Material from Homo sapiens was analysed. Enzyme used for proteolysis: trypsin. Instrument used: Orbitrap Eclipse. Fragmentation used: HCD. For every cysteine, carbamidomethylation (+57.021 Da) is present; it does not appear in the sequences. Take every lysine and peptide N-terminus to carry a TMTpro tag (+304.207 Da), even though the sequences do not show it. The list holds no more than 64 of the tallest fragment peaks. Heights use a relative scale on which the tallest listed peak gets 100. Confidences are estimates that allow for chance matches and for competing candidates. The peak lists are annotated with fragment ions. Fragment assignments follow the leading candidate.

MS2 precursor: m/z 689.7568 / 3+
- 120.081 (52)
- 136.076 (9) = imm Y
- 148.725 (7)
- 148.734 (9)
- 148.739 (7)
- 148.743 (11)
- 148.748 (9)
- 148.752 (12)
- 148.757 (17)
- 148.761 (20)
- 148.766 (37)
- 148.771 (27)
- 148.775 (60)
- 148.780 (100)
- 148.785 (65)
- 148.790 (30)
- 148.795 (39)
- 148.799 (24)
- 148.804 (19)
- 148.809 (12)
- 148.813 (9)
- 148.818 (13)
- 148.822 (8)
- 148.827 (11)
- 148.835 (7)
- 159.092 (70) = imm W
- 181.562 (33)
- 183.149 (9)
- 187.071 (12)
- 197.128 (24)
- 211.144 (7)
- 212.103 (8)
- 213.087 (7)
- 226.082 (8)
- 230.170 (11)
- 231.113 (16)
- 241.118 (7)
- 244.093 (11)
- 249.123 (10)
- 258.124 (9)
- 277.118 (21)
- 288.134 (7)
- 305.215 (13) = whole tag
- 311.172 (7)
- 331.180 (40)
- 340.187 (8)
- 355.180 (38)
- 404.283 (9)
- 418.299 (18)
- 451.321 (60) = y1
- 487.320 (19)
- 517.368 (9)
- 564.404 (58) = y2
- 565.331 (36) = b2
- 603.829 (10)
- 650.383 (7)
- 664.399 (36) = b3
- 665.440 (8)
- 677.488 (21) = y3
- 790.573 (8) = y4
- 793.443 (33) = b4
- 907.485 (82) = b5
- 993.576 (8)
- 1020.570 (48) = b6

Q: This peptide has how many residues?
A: The peptide is 12 residues long.

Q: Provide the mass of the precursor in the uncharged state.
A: Taking the proton mass 1.00728 off the m/z and then multiplying by 3 gives 2066.249 Da.

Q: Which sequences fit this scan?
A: PYVENIWALLLK
Probability correct: 99%
Alternative assignments: none found

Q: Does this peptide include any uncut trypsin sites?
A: Zero.